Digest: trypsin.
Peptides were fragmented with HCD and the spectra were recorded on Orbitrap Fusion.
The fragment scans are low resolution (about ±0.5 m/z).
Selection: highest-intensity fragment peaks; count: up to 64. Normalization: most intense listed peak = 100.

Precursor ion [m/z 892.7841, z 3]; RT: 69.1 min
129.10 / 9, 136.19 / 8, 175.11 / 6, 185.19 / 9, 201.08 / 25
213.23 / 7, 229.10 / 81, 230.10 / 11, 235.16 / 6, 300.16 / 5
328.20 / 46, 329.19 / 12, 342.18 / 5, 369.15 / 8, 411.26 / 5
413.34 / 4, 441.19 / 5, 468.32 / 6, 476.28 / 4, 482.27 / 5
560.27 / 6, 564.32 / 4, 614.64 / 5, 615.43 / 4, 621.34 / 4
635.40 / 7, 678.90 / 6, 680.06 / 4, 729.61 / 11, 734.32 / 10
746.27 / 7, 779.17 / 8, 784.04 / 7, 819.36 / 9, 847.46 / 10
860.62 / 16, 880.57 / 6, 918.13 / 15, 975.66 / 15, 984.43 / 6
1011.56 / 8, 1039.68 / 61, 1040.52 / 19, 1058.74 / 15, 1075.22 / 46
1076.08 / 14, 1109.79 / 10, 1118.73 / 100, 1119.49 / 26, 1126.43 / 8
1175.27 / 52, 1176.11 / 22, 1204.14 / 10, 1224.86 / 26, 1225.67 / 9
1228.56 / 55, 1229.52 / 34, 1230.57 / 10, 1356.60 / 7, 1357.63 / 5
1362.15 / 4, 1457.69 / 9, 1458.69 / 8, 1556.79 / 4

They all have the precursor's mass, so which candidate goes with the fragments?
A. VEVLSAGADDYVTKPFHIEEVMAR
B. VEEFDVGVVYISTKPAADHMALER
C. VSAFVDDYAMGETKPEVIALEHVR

VEVLSAGADDYVTKPFHIEEVMAR, option A.

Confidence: high
What each peak is: y1 (175.11), y4 (476.28), y6 (734.32), y7 (847.46), y8 (984.43), y10 (1228.56), y11 (1356.60), y11²⁺ (678.90), y12 (1457.69), y12²⁺ (729.61), y13 (1556.79), y13²⁺ (779.17), y14²⁺ (860.62), y15²⁺ (918.13), y16²⁺ (975.66), y18²⁺ (1039.68), y19²⁺ (1075.22), y20²⁺ (1118.73), y20³⁺ (746.27), y21²⁺ (1175.27), y21³⁺ (784.04), y22²⁺ (1224.86), b2 (229.10), b3 (328.20), b4 (441.19), y20-H2O²⁺ (1109.79), a2 (201.08), a4 (413.34), immonium Y (136.19), y10 13C (1229.52), y11 13C (1357.63), y12 13C (1458.69)